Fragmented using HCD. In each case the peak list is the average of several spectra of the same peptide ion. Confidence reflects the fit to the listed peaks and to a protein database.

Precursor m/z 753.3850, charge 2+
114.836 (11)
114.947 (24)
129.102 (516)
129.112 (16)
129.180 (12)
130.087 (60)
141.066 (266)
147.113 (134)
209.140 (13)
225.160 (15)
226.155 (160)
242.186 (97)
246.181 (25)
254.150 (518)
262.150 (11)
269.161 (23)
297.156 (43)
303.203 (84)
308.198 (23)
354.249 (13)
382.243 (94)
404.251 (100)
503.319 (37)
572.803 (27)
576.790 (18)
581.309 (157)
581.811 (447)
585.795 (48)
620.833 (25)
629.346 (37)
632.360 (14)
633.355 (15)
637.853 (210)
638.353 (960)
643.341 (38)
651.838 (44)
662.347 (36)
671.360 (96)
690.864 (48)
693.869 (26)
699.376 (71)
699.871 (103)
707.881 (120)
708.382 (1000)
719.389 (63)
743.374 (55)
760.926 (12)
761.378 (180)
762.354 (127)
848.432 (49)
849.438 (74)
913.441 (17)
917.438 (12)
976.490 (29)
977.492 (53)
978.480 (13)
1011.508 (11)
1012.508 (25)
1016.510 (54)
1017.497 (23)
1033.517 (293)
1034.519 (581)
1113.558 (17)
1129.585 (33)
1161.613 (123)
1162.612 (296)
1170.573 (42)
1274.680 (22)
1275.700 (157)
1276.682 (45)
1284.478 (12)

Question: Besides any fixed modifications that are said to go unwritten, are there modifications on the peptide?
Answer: Yes, list carbamylation on M2.

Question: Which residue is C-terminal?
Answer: Lysine (K)

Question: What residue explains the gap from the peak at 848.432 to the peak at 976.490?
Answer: The spacing of 128.058 matches glutamine (Q), whose residue mass is 128.059.

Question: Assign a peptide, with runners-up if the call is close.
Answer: GM[+43.0058]LKGQESEVTGVK, probability 99%

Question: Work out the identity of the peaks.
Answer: y1-H2O (129.102) | y10 (1033.517) | y12++ (637.853) | y11++ (581.309) | y1 (147.113) | y11 (1161.613) | y4 (404.251) | y3 (303.203) | y7 (719.389) | y1-NH3 (130.087) | y8 (848.432) | y5 (503.319) | y9 (976.490) | y11-NH3++ (572.803) | y2 (246.181) | y6 (632.360)